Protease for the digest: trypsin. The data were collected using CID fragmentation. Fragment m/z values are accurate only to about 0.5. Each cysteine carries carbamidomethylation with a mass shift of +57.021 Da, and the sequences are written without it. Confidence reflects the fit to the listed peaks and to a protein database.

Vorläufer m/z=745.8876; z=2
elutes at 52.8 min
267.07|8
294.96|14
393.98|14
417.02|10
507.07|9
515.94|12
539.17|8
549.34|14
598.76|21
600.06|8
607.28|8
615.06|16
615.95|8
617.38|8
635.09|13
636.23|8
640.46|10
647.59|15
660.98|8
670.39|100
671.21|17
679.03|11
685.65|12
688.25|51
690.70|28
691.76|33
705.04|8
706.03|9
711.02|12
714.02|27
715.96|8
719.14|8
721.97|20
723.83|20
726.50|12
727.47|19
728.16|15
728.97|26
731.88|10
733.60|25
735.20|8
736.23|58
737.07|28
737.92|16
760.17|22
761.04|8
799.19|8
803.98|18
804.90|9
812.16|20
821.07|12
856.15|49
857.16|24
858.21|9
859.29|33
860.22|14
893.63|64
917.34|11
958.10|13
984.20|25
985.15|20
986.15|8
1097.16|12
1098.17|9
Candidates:
1) YMVIQGEPN(+0.98)AVIR, probability 90%
Chemical formula: C66H107N17O20S
Monoisotopic mass: 1489.7599 Da
Precursor error: +0.5 ppm
Matched intensity: 28%
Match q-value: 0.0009
Residues the ladder does not order: Y1-M2, P8-R13
Peak identities:
267.07|8 = a2
294.96|14 = b2
393.98|14 = b3
417.02|10 = unknown
507.07|9 = b4
515.94|12 = unknown
539.17|8 = unknown
549.34|14 = y10^2
598.76|21 = y11^2
600.06|8 = unknown
607.28|8 = a5
615.06|16 = unknown
615.95|8 = unknown
617.38|8 = unknown
635.09|13 = b5
636.23|8 = unknown
640.46|10 = unknown
647.59|15 = unknown
660.98|8 = unknown
670.39|100 = y6
671.21|17 = y6 M+1
679.03|11 = unknown
685.65|12 = unknown
688.25|51 = unknown
690.70|28 = unknown
691.76|33 = unknown
705.04|8 = unknown
706.03|9 = unknown
711.02|12 = unknown
714.02|27 = unknown
715.96|8 = unknown
719.14|8 = unknown
721.97|20 = unknown
723.83|20 = unknown
726.50|12 = unknown
727.47|19 = unknown
728.16|15 = unknown
728.97|26 = unknown
731.88|10 = unknown
733.60|25 = unknown
735.20|8 = unknown
736.23|58 = unknown
737.07|28 = unknown
737.92|16 = unknown
760.17|22 = unknown
761.04|8 = unknown
799.19|8 = y7
803.98|18 = unknown
804.90|9 = unknown
812.16|20 = unknown
821.07|12 = b7
856.15|49 = y8
857.16|24 = y8 M+1
858.21|9 = unknown
859.29|33 = unknown
860.22|14 = unknown
893.63|64 = unknown
917.34|11 = unknown
958.10|13 = unknown
984.20|25 = y9
985.15|20 = unknown
986.15|8 = unknown
1097.16|12 = unknown
1098.17|9 = unknown